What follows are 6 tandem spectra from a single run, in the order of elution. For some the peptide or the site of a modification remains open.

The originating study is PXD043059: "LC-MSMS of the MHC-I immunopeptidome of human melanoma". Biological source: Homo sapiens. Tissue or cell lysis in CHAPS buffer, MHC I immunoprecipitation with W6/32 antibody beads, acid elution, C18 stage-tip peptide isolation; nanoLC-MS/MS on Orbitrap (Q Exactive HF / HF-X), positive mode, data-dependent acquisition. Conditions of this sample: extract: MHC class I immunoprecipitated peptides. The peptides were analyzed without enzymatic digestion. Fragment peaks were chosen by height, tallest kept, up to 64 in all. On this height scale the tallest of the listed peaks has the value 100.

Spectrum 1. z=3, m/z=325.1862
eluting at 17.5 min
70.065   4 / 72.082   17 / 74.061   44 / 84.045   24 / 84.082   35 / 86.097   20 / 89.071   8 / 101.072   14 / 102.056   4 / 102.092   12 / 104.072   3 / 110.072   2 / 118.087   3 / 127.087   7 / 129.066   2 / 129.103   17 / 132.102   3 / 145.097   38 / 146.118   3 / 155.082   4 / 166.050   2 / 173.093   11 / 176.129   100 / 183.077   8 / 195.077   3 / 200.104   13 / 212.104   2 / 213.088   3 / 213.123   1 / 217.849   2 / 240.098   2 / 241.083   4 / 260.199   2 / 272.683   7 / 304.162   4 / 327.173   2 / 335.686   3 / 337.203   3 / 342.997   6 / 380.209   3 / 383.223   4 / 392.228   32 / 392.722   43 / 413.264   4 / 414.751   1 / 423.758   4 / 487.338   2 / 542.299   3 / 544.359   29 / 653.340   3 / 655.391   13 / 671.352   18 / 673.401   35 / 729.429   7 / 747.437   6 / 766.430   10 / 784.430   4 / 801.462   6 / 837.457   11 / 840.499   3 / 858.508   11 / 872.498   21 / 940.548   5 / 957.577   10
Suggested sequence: TAQEGARKL
Estimated probability: 99%
Also possible: none
Elemental formula: C40H72N14O14; Theoretical neutral mass: 972.5352 Da; Precursor error: +1.6 ppm; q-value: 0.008
Fragment annotation:
74.061: a1
84.045: immonium E-H2O
84.082: immonium K-NH3
86.097: immonium L/I
101.072: immonium Q
102.056: immonium E
129.066: int(GA)
132.102: y1
145.097: a2
155.082: b2-H2O
173.093: b2
200.104: int(AQ)
260.199: y2
272.683: y5^2
337.203: y6^2
392.228: y7-H2O^2
392.722: y7-NH3^2
413.264: int(GARK)
487.338: y4
544.359: y5
655.391: y6-H2O
673.401: y6
784.430: y7-NH3
801.462: y7
872.498: y8

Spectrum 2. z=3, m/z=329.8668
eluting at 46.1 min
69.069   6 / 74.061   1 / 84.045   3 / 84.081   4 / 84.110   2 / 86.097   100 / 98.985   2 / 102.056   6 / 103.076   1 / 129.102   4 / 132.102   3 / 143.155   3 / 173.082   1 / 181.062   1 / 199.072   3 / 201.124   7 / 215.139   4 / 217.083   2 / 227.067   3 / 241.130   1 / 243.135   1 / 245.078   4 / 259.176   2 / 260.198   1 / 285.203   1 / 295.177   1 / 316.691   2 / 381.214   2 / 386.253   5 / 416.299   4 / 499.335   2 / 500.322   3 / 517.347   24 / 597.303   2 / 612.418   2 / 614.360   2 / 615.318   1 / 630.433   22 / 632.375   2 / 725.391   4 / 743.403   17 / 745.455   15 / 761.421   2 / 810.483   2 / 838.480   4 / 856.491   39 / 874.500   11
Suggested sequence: IEDLTRKL
Estimated probability: 98%
Also possible: none
Elemental formula: C43H78N12O14; Theoretical neutral mass: 986.5760 Da; Precursor error: +2.6 ppm; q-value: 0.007
Fragment annotation:
74.061: immonium T
84.045: immonium E-H2O
84.081: immonium K-NH3
86.097: immonium L/I
102.056: immonium E
132.102: y1
215.139: a2
217.083: int(ED-CO)
227.067: int(ED-H2O)
243.135: b2
245.078: int(ED)
259.176: y4^2
260.198: y2
285.203: int(RK)
386.253: int(TRK)
416.299: y3
499.335: y4-H2O
500.322: y4-NH3
517.347: y4
612.418: y5-H2O
630.433: y5
745.455: y6
838.480: b7-H2O
856.491: b7
874.500: y7

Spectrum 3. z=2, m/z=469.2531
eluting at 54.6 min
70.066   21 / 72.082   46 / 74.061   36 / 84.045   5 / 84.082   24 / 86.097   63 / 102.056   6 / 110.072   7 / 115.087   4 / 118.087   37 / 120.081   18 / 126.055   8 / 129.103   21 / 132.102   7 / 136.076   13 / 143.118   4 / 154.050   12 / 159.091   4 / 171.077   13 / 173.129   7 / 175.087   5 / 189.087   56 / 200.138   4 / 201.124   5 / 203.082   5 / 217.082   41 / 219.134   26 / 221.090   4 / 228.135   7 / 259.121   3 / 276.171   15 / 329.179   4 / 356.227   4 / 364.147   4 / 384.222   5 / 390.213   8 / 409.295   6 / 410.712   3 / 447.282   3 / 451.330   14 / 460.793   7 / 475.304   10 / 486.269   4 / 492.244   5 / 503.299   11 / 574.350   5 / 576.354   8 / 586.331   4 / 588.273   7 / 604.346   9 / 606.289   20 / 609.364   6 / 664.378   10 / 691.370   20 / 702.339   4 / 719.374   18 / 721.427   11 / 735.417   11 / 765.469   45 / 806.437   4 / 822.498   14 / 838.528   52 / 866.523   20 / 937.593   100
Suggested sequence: SEFKNITV
Estimated probability: 90%
Also possible: none
Elemental formula: C42H68N10O14; Theoretical neutral mass: 936.4916 Da; Precursor error: +0.0 ppm; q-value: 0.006
Fragment annotation:
72.082: immonium V
74.061: immonium T
84.045: immonium E-H2O
84.082: immonium K-NH3
86.097: immonium L/I
102.056: immonium E
118.087: y1
120.081: immonium F
189.087: a2
201.124: y2-H2O
217.082: b2
219.134: y2
329.179: int(NIT)
356.227: int(KNI)
364.147: b3
390.213: int(FKN)
410.712: b7^2
492.244: b4
503.299: int(FKNI)
574.350: y5
588.273: b5-H2O
606.289: b5
702.339: b6-NH3
719.374: b6
721.427: y6

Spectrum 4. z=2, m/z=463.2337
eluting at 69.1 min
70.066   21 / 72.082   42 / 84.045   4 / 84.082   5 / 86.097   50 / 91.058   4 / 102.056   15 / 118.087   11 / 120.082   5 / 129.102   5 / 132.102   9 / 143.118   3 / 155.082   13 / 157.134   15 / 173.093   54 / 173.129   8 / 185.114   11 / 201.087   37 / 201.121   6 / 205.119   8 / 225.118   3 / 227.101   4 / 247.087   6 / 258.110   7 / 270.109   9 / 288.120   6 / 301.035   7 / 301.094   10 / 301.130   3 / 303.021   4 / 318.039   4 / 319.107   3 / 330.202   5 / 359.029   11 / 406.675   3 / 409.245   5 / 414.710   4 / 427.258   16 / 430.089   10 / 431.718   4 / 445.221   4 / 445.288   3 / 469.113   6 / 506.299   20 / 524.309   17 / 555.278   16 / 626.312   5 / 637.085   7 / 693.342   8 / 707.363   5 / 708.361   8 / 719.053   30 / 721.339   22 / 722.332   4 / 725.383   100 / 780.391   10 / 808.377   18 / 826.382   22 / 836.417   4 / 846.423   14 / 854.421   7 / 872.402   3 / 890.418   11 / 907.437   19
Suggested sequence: none found

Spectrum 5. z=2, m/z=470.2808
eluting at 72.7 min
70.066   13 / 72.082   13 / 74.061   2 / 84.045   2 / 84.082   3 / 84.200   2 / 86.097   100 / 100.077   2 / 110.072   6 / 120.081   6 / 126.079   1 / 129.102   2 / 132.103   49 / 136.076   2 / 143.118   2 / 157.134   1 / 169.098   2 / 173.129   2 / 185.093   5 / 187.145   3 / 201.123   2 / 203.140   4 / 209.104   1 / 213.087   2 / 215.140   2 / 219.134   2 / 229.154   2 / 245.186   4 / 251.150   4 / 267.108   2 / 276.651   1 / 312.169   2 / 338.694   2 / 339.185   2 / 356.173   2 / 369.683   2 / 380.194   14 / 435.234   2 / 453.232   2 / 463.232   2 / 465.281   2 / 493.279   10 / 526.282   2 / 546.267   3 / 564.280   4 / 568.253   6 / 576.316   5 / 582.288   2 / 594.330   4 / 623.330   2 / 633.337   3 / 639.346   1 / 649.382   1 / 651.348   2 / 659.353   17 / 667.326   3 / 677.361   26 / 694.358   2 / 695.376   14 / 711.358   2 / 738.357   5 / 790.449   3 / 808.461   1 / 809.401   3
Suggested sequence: IEHLTTLL
Estimated probability: 85%
Also possible: none
Elemental formula: C43H74N10O13; Theoretical neutral mass: 938.5437 Da; Precursor error: +3.6 ppm; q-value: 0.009
Fragment annotation:
74.061: immonium T
84.045: immonium E-H2O
86.097: immonium L/I
110.072: immonium H
132.103: y1
215.140: a2
245.186: y2
251.150: int(HL)
267.108: int(EH)
339.185: b6-H2O^2
380.194: b3
465.281: a4
493.279: b4
576.316: b5-H2O
594.330: b5
677.361: b6-H2O
695.376: b6
790.449: b7-H2O
808.461: b7

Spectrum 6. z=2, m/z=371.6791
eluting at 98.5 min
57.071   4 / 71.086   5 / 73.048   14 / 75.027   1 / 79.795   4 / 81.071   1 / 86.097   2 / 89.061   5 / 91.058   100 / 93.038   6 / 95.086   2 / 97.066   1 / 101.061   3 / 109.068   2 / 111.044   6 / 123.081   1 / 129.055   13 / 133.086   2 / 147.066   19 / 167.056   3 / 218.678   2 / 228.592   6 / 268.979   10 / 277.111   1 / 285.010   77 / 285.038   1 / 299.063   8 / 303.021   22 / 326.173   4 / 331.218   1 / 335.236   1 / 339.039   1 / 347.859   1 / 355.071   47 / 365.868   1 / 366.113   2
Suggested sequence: unassigned